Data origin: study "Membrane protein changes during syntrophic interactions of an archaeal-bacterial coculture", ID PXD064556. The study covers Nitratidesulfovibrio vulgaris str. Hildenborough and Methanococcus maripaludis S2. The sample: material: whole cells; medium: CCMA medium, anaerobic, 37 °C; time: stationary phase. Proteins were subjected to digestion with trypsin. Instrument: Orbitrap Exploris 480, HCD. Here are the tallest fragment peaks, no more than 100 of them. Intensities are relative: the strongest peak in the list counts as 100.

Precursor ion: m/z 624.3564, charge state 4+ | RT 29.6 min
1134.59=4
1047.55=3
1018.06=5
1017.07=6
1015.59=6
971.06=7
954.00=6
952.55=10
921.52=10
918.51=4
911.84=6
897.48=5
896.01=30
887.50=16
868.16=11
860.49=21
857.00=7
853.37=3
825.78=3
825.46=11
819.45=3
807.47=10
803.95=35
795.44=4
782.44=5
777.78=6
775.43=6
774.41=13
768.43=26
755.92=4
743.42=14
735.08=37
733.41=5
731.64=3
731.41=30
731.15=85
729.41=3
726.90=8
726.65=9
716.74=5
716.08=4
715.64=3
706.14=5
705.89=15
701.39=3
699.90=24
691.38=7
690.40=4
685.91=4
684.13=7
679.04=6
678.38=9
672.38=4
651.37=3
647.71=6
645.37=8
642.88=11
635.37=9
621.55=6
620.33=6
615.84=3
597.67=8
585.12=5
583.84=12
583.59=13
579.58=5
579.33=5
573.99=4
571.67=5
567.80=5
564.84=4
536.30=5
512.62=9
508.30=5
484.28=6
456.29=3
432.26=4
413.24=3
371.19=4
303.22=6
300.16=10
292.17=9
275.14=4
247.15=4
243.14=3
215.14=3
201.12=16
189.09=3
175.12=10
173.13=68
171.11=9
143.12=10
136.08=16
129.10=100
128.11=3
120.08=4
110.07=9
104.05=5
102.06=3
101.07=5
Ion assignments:
175.12 → y1 +R
642.88 → y11^2
699.90 → y12^2 +N
768.43 → y13^2 +H
512.62 → y13^3
803.95 → y14^2 +A
536.30 → y14^3
860.49 → y15^2 +I
573.99 → y15^3
896.01 → y16^2 +A
597.67 → y16^3
952.55 → y17^2 +I
635.37 → y17^3
1017.07 → y18^2 +E
678.38 → y18^3
716.08 → y19^3 +L
735.08 → y20^3 +G
777.78 → y21^3 +K
583.59 → y21^4
292.17 → b2 +YK
775.43 → b7
691.38 → y12-17^2
795.44 → y14-17^2
887.50 → y16-17^2
275.14 → b2-17
300.16 → int(GLE)
413.24 → int(GLEI)
102.06 → imm. E
110.07 → imm. H
136.08 → imm. Y
583.84 → y21^4+i
Candidates, best first:
- YKGLEIAIAHNGNLVNTLELRR, 0.99
Modifications: none; Error: +6.0 ppm; Explained intensity: 36%; Cleavages seen: 12 of 21; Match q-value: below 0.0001; Protein's organism: Nitratidesulfovibrio vulgaris; Measured neutral mass: 2493.396 Da